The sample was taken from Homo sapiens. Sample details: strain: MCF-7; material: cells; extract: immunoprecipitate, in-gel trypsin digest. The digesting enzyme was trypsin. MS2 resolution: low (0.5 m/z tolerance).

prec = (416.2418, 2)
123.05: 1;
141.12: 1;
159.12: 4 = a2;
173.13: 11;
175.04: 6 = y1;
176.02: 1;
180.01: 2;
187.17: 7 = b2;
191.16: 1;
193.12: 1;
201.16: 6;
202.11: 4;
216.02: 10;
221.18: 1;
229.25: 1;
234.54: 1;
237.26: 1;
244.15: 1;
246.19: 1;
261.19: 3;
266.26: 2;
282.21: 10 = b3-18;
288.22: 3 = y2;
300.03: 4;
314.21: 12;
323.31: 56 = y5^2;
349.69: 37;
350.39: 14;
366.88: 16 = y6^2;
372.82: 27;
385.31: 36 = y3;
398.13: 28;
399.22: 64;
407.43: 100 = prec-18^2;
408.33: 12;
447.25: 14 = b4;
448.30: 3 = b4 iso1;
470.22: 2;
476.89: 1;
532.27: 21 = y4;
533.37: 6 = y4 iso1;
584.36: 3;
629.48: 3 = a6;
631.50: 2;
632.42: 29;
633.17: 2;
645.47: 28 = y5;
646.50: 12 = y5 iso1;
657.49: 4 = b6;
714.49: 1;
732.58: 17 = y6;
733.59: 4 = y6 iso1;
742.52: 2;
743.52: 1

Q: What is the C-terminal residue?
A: The residue is arginine (R).

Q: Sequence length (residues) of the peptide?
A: Residue count: 7.

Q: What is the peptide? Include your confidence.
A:
* VSLM(ox)PLR (prob. 0.99)

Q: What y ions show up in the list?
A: y1, y2, y3, y4, y5 and y6.

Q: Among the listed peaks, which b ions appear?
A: b2, b4 and b6.

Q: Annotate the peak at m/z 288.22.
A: m/z 288.22 represents y2, namely the last 2 residues (LR), charge 1+.